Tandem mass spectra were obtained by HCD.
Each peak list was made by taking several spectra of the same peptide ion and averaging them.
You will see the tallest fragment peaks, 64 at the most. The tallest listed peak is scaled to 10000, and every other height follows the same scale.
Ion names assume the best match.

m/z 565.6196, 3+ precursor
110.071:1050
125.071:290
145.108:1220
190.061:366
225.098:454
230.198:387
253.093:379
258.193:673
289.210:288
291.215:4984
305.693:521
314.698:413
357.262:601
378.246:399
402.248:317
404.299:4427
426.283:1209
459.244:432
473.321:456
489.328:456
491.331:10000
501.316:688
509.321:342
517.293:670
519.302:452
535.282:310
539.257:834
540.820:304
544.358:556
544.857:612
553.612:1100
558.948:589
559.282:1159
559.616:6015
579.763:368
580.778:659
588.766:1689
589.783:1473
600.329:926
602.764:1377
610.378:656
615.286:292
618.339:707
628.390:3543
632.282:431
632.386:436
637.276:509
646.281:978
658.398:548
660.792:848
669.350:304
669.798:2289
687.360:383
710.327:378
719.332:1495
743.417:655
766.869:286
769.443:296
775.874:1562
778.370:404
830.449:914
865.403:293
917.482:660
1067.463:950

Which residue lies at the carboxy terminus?
Lysine, i.e. K.

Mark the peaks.
- imm. H, 110.071
- intact tag, 145.108
- internal HS, 225.098
- a_1, 230.198
- internal DH, 253.093
- b_1, 258.193
- y_1, 291.215
- y_4-H2O(2+), 305.693
- y_4(2+), 314.698
- b_2, 357.262
- y_2, 404.299
- y_7(2+), 459.244
- y_3-H2O, 473.321
- y_3, 491.331
- b_3, 517.293
- y_8(2+), 539.257
- p-H2O(3+), 559.616
- y_9-H2O(2+), 580.778
- y_9(2+), 589.783
- b_4-H2O, 600.329
- b_9(2+), 602.764
- y_4-H2O, 610.378
- b_4, 618.339
- y_4, 628.390
- b_10-H2O(2+), 637.276
- b_10(2+), 646.281
- y_10-H2O(2+), 660.792
- y_10(2+), 669.798
- y_11-H2O(2+), 710.327
- y_11(2+), 719.332
- y_5, 743.417
- b_5, 778.370
- y_6, 830.449
- b_6, 865.403
- y_7, 917.482
- b_8, 1067.463

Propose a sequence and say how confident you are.
1. (itraq4)-IVC(cam)TC(cam)SSDHSLK(itraq4) - near certain

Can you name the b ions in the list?
b1, b2, b3, b4, b5, b6, b8, b9 and b10.